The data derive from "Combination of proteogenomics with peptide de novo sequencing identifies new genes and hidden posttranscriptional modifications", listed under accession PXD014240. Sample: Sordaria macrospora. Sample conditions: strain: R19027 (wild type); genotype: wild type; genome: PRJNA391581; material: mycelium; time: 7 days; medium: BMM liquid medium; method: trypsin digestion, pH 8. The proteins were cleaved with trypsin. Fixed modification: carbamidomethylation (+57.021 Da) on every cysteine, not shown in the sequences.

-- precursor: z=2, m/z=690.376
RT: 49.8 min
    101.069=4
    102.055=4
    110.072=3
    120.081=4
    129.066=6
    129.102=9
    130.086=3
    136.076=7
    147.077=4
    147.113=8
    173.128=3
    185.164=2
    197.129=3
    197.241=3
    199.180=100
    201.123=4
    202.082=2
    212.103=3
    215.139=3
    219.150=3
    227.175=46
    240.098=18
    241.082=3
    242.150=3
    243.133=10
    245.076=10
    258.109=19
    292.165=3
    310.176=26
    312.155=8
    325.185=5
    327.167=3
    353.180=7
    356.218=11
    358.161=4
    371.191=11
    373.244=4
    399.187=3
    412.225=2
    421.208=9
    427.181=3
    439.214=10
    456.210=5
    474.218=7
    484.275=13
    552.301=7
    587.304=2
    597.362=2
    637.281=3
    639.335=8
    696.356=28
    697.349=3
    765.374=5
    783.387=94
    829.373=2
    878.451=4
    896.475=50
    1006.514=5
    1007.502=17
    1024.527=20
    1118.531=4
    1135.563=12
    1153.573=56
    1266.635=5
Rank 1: LIEQISGSLEYK (99%)
Modifications: none | Theoretical neutral mass: 1378.7344 Da | Backbone bonds with an ion: 10 of 11 | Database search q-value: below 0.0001 | From protein: Structural maintenance of chromosomes protein (SMACR_04013, A0A8S8ZMK8) | Taxon: Sordaria macrospora
Fragment assignments: 199.180 a(2); 783.387 y(7); 1153.573 y(10); 896.475 y(8); 227.175 b(2); 696.356 y(6); 310.176 y(2); 1024.527 y(9); 258.109 internal EQ; 240.098 internal EQ-H2O; 1007.502 y(9)-NH3; 484.275 b(4); 1135.563 y(10)-H2O; 371.191 internal IEQ; 356.218 b(3); 439.214 y(3); 243.133 internal IE; 129.102 y(1)-H2O; 421.208 y(3)-H2O; 639.335 y(5); 147.113 y(1); 552.301 y(4); 353.180 internal IEQ-H2O; 136.076 imm(Y); 1006.514 y(9)-H2O; 765.374 y(7)-H2O; 201.123 internal IS; 102.055 imm(E); 878.451 y(8)-H2O; 215.139 internal IE-CO; 130.086 y(1)-NH3; 292.165 y(2)-H2O; 173.128 internal IS-CO; 242.150 internal QI; 597.362 b(5)